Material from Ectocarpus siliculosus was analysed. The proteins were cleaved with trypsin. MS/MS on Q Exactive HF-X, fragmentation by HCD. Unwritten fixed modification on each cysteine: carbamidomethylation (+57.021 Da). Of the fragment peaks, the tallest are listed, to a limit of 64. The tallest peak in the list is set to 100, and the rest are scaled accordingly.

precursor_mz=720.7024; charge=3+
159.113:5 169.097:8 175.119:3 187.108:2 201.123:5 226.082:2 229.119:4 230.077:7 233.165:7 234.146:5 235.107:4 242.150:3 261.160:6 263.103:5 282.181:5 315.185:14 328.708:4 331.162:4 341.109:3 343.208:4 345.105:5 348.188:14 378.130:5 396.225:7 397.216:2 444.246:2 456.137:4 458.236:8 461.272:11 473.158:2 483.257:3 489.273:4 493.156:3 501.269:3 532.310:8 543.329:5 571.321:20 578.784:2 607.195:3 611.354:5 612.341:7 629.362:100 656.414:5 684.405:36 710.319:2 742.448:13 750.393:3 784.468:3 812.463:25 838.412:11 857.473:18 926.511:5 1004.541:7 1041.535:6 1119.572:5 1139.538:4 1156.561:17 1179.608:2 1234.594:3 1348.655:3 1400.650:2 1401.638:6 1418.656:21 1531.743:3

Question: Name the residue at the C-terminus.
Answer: K, that is, lysine.

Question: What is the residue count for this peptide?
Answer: It contains 19 residues.

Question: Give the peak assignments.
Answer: {"159.11": "a2+", "169.10": "b2-H2O+", "187.11": "b2+", "201.12": "DI-CO internal", "229.12": "DI internal", "230.08": "ND internal", "234.15": "y2+", "235.11": "DF-CO internal", "242.15": "LQ internal", "263.10": "DF internal", "282.18": "IPA internal", "315.19": "y6++", "331.16": "y3-NH3+", "343.21": "b3+", "345.11": "NDD internal", "348.19": "y3+", "378.13": "DDF internal", "396.23": "PALN internal", "444.25": "y4-NH3+", "458.24": "b4+", "461.27": "y4+", "483.26": "PALNS internal", "493.16": "DDFD internal", "532.31": "y5+", "543.33": "a5+", "571.32": "b5+", "578.78": "b10++", "611.35": "y6-H2O+", "612.34": "y6-NH3+", "629.36": "y6+", "656.41": "a6+", "684.41": "b6+", "742.45": "y7+", "784.47": "a7+", "812.46": "b7+", "857.47": "y8+", "926.51": "b8+", "1004.54": "y9+", "1041.54": "b9+", "1119.57": "y10+", "1139.54": "b10-NH3+", "1156.56": "b10+", "1234.59": "y11+", "1400.65": "b12-H2O+", "1401.64": "b12-NH3+", "1418.66": "b12+", "1531.74": "b13+"}

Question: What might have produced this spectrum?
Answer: SVRDILQNDDFDIPALNSK
Certainty: 99%
Also possible: none close

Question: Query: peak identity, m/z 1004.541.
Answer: The peak at m/z 1004.541 is y9+: the last 9 residues (FDIPALNSK), charge 1+.

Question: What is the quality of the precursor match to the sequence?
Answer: The error is -0.2 ppm relative to the theoretical m/z of 720.7026.

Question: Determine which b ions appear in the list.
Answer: b2, b3, b4, b5, b6, b7, b8, b9, b10, b12 and b13.